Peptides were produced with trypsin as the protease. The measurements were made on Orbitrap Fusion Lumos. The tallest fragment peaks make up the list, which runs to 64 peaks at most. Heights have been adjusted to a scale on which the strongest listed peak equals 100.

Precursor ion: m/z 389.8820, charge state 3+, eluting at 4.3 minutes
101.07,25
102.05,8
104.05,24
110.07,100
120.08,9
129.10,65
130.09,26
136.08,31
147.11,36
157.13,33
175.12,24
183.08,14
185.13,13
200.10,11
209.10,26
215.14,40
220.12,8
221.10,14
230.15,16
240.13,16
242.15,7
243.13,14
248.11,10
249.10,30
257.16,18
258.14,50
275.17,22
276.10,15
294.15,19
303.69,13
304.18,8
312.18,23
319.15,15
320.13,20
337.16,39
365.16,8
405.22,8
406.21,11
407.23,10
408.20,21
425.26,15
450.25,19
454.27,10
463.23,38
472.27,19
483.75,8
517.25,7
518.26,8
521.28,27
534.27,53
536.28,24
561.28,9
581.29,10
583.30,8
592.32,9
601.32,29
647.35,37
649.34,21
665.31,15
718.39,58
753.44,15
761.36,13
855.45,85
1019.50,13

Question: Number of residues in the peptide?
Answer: 11 residues long.

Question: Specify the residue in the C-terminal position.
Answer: K = lysine.

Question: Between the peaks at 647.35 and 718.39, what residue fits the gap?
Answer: The spacing of 71.04 matches alanine (A), whose residue mass is 71.04.

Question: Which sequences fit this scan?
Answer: LAQHALAGMQK, 99%

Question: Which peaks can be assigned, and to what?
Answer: 147.11 -> y1 | 275.17 -> y2 | 406.21 -> y3 | 463.23 -> y4 | 534.27 -> y5 | 647.35 -> y6 | 718.39 -> y7 | 855.45 -> y8 | 185.13 -> b2 | 450.25 -> b4 | 521.28 -> b5 | 129.10 -> y1-H2O | 130.09 -> y1-NH3 | 257.16 -> y2-H2O | 258.14 -> y2-NH3 | 517.25 -> y5-NH3 | 483.75 -> y9-NH3++ | 157.13 -> a2 | 200.10 -> int AQ | 209.10 -> int HA | 242.15 -> int LAG | 337.16 -> int AQH | 408.20 -> int AQHA | 101.07 -> imm(Q) | 104.05 -> imm(M) | 110.07 -> imm(H)

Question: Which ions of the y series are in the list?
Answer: y1, y2, y3, y4, y5, y6, y7 and y8.

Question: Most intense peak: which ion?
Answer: Peak m/z 110.07 -> imm(H): the immonium ion of histidine.

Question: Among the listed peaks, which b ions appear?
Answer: b2, b4 and b5.